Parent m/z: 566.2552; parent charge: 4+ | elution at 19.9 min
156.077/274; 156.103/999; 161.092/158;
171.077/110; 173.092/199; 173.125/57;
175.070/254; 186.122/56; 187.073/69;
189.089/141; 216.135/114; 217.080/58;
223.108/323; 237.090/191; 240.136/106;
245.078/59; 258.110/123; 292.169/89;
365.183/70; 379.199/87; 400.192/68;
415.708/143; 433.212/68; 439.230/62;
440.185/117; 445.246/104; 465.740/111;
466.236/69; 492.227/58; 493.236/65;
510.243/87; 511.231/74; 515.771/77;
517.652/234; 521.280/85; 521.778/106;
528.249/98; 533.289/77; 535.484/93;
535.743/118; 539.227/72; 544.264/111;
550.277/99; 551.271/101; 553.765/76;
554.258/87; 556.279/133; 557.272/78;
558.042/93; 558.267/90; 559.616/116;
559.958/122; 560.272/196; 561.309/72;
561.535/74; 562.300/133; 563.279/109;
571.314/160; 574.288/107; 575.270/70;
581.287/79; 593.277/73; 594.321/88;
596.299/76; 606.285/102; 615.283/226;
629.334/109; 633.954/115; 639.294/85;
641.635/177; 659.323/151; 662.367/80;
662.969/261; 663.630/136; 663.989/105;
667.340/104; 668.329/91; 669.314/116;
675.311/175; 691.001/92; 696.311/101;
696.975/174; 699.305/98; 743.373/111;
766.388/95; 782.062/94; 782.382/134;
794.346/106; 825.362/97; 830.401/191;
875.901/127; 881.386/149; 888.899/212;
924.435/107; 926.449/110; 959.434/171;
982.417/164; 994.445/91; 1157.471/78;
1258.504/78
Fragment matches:
237.09: y2 +M(ox)A
365.18: y3 +K
528.25: y4 +Y
615.28: y5 +S
743.37: y6 +K
830.40: y7 +S
415.71: y7 2+
959.43: y8 +E
553.77: y9 2+ +F
633.95: y16 3+
662.97: y17 3+ +S
175.07: b2 +SS
173.09: y2-CH4SO
511.23: y4-NH3
639.29: y11-NH3 2+
696.31: y12-H2O 2+
258.11: b3-H2O
Best candidate: SSTSYNRGDSTFESKSYKM(ox)A [99%]
Modified residues: oxidation on M19 | Theoretical neutral mass: 2260.9906 Da | Matched intensity: 20% | Bond coverage: 11 of 19 | Species: Homo sapiens | Measured neutral mass: 2260.992 Da

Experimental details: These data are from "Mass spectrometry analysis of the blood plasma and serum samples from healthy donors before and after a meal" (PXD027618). In terms of species, the sample is from Homo sapiens. Sample conditions: material: blood serum; clinical group: healthy; extract: endogenous peptides (below 10 kDa ultrafiltrate, C18 desalted). Digestion: none; peptides measured without protease treatment. Recorded on Q Exactive HF.